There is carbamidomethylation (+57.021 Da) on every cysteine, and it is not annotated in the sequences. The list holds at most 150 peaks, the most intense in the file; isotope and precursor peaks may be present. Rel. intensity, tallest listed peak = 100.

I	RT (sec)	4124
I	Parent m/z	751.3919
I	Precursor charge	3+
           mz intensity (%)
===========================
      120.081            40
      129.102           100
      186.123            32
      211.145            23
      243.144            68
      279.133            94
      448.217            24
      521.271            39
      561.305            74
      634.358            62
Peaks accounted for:
120.081,imm F
186.123,internal GK
211.145,internal IP
243.144,internal GGK
279.133,y2
448.217,b4
521.271,y5
561.305,b5
634.358,y6
Suggested sequence: GDKFIPIFQGDDSVVIGGKPY, 0.90
Mods: none | Calculated mass: 2251.1525 Da | Precursor error: +0.6 ppm | Share of listed intensity explained: 82% | Cleavages seen: 5 of 20 | Source protein: Kinesin heavy chain isoform 5A (KIF5A, Q12840) | Organism: Homo sapiens | Observed mass: 2251.154 Da | Termini: one end was not made by the enzyme | Residues the ladder does not order: G1-F4, P6-V15, G17-K19, P20-Y21

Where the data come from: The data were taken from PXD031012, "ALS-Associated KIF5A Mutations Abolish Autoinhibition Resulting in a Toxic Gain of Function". Sample organism: Homo sapiens. The sample: strain: SK-N-AS; material: cell lysate; genotype: V5-KIF5A wild type; treatment: anti-V5 immunoprecipitation; time: 24 h after transfection; extract: V5 immunoprecipitate eluate; method: nanoLC C18, positive mode, DDA, Q Exactive. Protein digestion was performed with trypsin.